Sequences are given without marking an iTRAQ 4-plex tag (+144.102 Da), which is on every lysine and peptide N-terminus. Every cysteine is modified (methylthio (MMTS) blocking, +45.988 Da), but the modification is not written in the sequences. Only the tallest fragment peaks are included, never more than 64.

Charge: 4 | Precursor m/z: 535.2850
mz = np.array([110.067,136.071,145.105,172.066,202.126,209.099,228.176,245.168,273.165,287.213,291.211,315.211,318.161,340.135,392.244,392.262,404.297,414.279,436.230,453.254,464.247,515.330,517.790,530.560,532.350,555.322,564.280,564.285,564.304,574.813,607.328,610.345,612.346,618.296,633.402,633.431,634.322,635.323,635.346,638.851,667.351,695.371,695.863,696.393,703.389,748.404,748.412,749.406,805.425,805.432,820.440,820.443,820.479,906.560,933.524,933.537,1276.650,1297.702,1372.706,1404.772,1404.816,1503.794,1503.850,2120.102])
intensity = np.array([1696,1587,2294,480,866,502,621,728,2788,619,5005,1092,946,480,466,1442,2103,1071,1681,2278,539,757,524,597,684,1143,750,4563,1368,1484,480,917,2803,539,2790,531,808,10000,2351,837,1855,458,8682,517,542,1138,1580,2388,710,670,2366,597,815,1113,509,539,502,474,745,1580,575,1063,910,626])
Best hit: QYQALGGGANTIAHGYTK 99%
Elemental formula: C89[13C]6H148N26[15N]2O28
Error: -2.4 ppm
Intensity explained: 55%
Bond coverage: 16 of 17
Observed mass: 2137.111 Da
Residues whose order the peaks leave open: G8-A9
Labelled peaks: b4 (635.323), y13^2 (695.863), y1 (291.211), b3 (564.285), y4 (612.346), b1 (273.165), y5 (749.406), y12^2 (667.351), b2 (436.230), b5 (748.412), y9^2 (574.813), y2 (392.262), y3 (555.322), y14 (1503.794), y11^2 (638.851), b13-NH3 (1372.706), b6 (805.432), y6 (820.443), y13^3 (464.247), b4-NH3 (618.296), y8^2 (517.790), y7 (933.524), a4 (607.328)

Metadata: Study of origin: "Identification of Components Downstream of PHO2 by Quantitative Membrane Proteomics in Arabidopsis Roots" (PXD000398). The analysed material came from Arabidopsis thaliana. Experimental condition: material: root; fraction: SCX fraction 48. Protease used: trypsin. MS instrument: TripleTOF 5600.